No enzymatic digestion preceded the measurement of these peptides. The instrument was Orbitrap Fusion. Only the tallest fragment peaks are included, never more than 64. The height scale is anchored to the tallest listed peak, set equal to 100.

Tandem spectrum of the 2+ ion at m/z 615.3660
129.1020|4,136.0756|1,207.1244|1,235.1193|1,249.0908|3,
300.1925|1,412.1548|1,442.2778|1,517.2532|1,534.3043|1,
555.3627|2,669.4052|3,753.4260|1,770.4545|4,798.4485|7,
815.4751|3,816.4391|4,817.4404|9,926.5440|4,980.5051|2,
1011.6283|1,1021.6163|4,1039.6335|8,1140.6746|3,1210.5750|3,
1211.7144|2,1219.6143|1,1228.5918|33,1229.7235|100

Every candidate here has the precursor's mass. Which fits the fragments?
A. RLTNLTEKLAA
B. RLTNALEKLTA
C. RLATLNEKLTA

The answer is C, RLATLNEKLTA. Series b and y, matched ions: 1 for A, 5 for B and 7 for C.

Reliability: very high, 99%
Annotated peaks:
b(4) 442.2778
b(5) 555.3627
b(6) 669.4052
a(7) 770.4545
b(7) 798.4485
b(8) 926.5440
a(9) 1011.6283
b(9)-H2O 1021.6163
b(9) 1039.6335
b(10) 1140.6746
prec 1229.7235
Probably mixed in: M(+15.99)TYPGQPHPAL (2+, m/z 614.30): b(2) 249.0908, y(3) 300.1925, b(3) 412.1548, y(5) 534.3043, y(8) 816.4391